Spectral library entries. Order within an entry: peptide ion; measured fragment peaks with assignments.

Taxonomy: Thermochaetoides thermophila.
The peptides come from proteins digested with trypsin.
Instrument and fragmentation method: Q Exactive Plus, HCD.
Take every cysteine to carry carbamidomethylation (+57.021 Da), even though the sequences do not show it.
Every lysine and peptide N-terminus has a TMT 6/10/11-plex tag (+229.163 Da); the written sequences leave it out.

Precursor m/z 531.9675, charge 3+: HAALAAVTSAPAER
143.118[4%]; 169.097[2%] <int(AP)>; 171.076[4%] <int(TS-H2O)>; 173.128[2%] <int(VT-CO)>; 173.470[2%]; 175.119[12%] <y_1+>; 189.087[2%] <int(TS)>; 201.123[3%] <int(VT)>; 219.636[6%] <b_2++>; 221.095[3%];
230.170[3%] <whole tag>; 236.629[6%] <y_4++>; 241.157[4%]; 242.113[3%]; 248.180[3%]; 255.155[17%] <b_3++>; 287.134[2%] <y_2-NH3+>; 297.699[11%]; 298.139[2%] <int(PAE)>; 311.195[2%];
311.696[54%] <b_4++>; 322.142[3%]; 333.217[4%]; 346.713[3%]; 347.215[75%] <b_5++>; 367.228[7%] <b_1+>; 368.736[3%]; 375.198[2%] <y_3+>; 376.275[2%]; 382.733[36%] <b_6++>;
412.219[3%]; 429.254[3%]; 432.267[3%] <b_7++>; 438.265[12%] <b_2+>; 455.224[12%] <y_4-NH3+>; 472.250[43%] <y_4+>; 473.786[4%] <b_8-H2O++>; 482.791[4%] <b_8++>; 508.298[4%]; 509.302[53%] <b_3+>;
526.260[2%] <y_5-NH3+>; 543.288[25%] <y_5+>; 594.393[3%] <a_4+>; 594.853[3%]; 622.386[32%] <b_4+>; 630.319[58%] <y_6+>; 643.378[4%]; 687.342[4%]; 691.903[3%]; 692.416[3%];
693.423[39%] <b_5+>; 695.347[3%]; 713.357[4%] <y_7-H2O+>; 731.367[100%] <y_7+>; 736.466[3%] <a_6+>; 741.354[2%]; 763.459[2%]; 764.460[58%] <b_6+>; 812.425[3%] <y_8-H2O+>; 830.436[25%] <y_8+>;
863.529[7%] <b_7+>; 883.466[2%] <y_9-H2O+>; 901.473[15%] <y_9+>; 972.509[6%] <y_10+>
ID confidence: very strong